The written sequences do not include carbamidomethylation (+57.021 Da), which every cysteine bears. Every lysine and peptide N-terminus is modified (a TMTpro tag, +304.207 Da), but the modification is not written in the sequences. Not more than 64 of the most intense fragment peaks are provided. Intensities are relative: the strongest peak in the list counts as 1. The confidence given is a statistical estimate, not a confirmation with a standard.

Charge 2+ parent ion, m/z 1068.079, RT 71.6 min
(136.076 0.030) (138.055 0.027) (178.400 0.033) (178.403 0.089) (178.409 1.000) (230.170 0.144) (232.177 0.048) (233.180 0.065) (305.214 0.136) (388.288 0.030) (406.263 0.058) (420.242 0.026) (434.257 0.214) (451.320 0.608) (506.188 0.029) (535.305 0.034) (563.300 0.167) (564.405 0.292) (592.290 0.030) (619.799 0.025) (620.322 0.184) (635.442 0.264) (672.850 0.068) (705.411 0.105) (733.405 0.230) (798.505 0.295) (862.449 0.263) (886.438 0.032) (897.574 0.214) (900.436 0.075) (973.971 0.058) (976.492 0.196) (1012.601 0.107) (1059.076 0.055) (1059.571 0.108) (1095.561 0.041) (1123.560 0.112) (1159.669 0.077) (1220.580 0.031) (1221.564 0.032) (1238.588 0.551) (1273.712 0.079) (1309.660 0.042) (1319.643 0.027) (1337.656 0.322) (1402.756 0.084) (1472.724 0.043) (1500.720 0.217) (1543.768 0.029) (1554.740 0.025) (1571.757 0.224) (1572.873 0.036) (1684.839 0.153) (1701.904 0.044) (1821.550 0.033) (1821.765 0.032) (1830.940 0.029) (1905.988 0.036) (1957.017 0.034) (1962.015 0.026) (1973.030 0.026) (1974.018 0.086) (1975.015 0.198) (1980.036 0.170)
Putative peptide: EEGIENFDVYAIK
Est. probability: 99%
Molecular formula: C85[13C]14H153N17[15N]4O30; Calculated mass: 2134.1443 Da; Share of listed intensity explained: 70%; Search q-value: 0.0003; Protein's organism: Homo sapiens; Order taken from the database: none
Ion assignments: 451.320 = y1; 1238.588 = b8; 1337.656 = b9; 798.505 = y4; 564.405 = y2; 635.442 = y3; 862.449 = b5; 733.405 = b4; 1571.757 = b11; 1500.720 = b10; 434.257 = b1; 897.574 = y5; 976.492 = b6; 620.322 = b3; 563.300 = b2; 1684.839 = b12; 305.214 = cleaved tag; 1123.560 = b7; 1059.571 = precursor-NH3 2+; 1012.601 = y6; 705.411 = a4; 1402.756 = y9; 1273.712 = y8; 1159.669 = y7; 406.263 = a1; 1059.076 = precursor-H2O 2+; 1701.904 = y12; 1472.724 = a10; 1309.660 = a9; 1095.561 = a7; 1572.873 = y11; 535.305 = a2; 1221.564 = b8-NH3; 1220.580 = b8-H2O; 136.076 = imm(Y); 1543.768 = a11; 506.188 = internal ENFD; 1319.643 = b9-H2O; 1554.740 = b11-NH3

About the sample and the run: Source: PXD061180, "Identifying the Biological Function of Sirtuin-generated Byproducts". Organism: Homo sapiens. Conditions of this sample: strain: HCT116; material: cell lysate; extract: soluble fraction after 48-58 °C heat gradient; multiplexed treatments: water control, O-acetyl-ADP-ribose, ADP-ribose, nicotinamide, NAD, AMP (1 mM each). The proteins were cleaved with trypsin. Spectra from Orbitrap Fusion Lumos, fragmentation method HCD.